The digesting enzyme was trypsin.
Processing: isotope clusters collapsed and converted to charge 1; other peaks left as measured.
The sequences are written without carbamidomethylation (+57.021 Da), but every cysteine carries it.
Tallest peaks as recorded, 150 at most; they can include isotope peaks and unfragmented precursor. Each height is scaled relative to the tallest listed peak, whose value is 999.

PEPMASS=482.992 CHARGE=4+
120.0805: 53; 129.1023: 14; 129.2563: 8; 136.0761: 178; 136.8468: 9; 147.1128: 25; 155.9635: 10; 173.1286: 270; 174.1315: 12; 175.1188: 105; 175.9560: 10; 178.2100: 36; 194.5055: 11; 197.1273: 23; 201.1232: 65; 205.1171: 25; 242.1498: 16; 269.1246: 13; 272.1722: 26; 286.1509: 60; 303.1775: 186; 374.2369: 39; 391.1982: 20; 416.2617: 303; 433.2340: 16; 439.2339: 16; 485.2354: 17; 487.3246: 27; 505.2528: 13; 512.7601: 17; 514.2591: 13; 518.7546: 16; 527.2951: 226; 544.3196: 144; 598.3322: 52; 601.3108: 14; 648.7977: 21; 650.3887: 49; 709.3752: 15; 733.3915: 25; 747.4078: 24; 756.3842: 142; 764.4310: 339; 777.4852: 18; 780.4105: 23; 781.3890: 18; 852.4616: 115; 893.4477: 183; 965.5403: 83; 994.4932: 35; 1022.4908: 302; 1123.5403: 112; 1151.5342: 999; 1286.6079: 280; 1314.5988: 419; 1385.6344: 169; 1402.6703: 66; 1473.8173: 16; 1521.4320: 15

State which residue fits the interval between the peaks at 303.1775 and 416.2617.
A residue mass of 113.0841, that of leucine or isoleucine (L/I), matches the observed gap of 113.0842.

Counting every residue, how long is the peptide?
Its length is 15 residues.

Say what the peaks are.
{"175.1188": "y1", "303.1775": "y2", "416.2617": "y3", "544.3196": "y4", "518.7546": "y8^2", "514.2591": "b4", "756.3842": "b6", "893.4477": "b7", "1022.4908": "b8", "1151.5342": "b9", "1314.5988": "b10", "1385.6344": "b11", "286.1509": "y2-17", "527.2951": "y4-17", "598.3322": "y5-17", "648.7977": "b10-18^2", "994.4932": "a8", "1123.5403": "a9", "1286.6079": "a10", "242.1498": "internal QL", "136.0761": "immonium Y"}

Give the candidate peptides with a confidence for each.
1. DRIEELHEEYAQLQR 0.99

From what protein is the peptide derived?
Leucine-rich repeat flightless-interacting protein 2 (LOC118267116, A0A9R0EIH4, Spodoptera frugiperda), residues 242 to 256; number of other genes with the same peptide: 2.